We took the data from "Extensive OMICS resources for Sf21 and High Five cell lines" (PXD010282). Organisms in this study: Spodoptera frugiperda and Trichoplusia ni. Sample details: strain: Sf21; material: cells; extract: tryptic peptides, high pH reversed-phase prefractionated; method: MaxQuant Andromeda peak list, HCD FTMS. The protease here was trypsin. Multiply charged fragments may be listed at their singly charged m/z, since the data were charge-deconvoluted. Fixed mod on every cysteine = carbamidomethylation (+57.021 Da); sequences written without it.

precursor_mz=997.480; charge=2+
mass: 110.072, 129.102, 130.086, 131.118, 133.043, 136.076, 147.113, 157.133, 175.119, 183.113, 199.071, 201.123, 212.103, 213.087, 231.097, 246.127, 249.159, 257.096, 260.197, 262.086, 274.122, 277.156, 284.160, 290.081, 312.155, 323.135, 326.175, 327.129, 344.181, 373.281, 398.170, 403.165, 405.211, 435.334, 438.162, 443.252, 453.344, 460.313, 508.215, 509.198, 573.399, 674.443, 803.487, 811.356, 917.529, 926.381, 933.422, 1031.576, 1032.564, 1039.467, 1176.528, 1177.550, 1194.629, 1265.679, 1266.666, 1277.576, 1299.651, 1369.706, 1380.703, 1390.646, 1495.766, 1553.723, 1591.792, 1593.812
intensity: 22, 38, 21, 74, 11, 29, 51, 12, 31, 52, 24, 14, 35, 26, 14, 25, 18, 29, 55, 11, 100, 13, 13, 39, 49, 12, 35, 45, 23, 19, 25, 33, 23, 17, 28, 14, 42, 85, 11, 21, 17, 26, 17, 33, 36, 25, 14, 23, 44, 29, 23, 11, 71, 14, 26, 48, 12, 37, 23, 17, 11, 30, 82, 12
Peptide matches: {"LCEPNN(+0.98)AYNNETISILK": 0.90, "LCEPN(+0.98)NAYNNETISILK": 0.05}
Modifications: deamidation on N6
Molecular formula: C85H136N22O31S
Monoisotopic mass: 1992.9463 Da
Intensity explained: 45%
Protein: SFRICE_028013 (SFRICE_028013, A0A2H1WUC9)
Protein positions: 38-54
Species: Spodoptera frugiperda
Measured neutral mass: 1992.945 Da
Residues the ladder does not order: L1-C2, P4-N5
Ion assignments, assuming the first:
147.11	y1+
260.20	y2+
373.28	y3+
460.31	y4+
573.40	y5+
674.44	y6+
803.49	y7+
917.53	y8+
1031.58	y9+
1194.63	y10+
1265.68	y11+
1380.70	y12+
1591.79	y14+
274.12	b2+
403.17	b3+
129.10	y1-H2O+
130.09	y1-NH3+
246.13	a2+
327.13	internal PNN(+0.98)
344.18	internal ETI
398.17	internal PNN(+0.98)A
133.04	immonium C(cam)
136.08	immonium Y